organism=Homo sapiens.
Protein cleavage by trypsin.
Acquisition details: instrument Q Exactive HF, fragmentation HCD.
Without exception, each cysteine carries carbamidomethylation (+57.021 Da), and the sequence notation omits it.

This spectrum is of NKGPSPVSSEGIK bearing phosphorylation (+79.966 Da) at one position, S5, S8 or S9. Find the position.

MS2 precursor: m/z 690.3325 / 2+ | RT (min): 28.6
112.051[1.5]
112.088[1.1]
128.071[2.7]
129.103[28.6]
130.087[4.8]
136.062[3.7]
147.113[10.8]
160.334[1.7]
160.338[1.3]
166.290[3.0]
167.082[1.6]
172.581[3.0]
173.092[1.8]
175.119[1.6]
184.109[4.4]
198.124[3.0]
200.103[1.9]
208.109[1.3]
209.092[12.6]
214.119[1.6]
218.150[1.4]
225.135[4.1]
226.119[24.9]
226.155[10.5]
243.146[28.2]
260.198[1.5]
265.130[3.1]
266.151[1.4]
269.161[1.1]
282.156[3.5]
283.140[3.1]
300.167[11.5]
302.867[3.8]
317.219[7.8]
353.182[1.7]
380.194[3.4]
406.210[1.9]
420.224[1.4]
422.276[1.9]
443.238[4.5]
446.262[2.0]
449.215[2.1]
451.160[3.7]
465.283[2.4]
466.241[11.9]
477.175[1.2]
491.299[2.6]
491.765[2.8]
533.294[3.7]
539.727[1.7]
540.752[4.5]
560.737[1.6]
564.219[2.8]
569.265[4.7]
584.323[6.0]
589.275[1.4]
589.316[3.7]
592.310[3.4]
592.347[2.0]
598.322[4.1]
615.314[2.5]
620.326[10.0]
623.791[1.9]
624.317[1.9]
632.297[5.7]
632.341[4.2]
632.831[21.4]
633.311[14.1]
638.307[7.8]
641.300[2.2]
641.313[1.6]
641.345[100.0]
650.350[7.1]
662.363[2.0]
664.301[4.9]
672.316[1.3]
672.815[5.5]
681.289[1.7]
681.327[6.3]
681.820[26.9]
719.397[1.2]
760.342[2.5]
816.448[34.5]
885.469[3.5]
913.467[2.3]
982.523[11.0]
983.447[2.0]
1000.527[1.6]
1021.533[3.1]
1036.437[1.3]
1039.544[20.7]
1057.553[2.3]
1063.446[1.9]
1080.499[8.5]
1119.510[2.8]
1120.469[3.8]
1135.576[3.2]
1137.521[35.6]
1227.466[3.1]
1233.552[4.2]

Localization to S5 is in line with b5 at 564.219, y6 at 620.326 and y8 at 816.448; localization to S8 is not. Putting the modification on S5 matches y5 at 533.294, y6 at 620.326 and y8 at 816.448; putting it on S9 does not. Localized to S5: NKGPS[Phospho]PVSSEGIK.

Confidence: 99%
Marked peaks:
129.10: y1-18
130.09: y1-17
147.11: y1
225.14: b2-18
226.12: b2-17
243.15: b2
260.20: y2
282.16: b3-18
283.14: b3-17
300.17: b3
317.22: y3
380.19: b4-17
443.24: y9-98^2+
446.26: y4
451.16: int. S[Phospho]PVS
466.24: b5-98
491.77: y10-98^2+
533.29: y5
540.75: y10^2+
560.74: b11^2+
564.22: b5
569.27: y11^2+
584.32: y12-98^2+
620.33: y6
633.31: y12^2+
641.35: p-98^2+
662.36: b7-98
681.33: p-18^2+
681.82: p-17^2+
719.40: y7
760.34: b7
816.45: y8
885.47: y9-98
982.52: y10-98
983.45: y9
1039.54: y11-98
1063.45: b10
1080.50: y10
1119.51: y11-18
1120.47: b11
1135.58: b12-98
1137.52: y11
1233.55: b12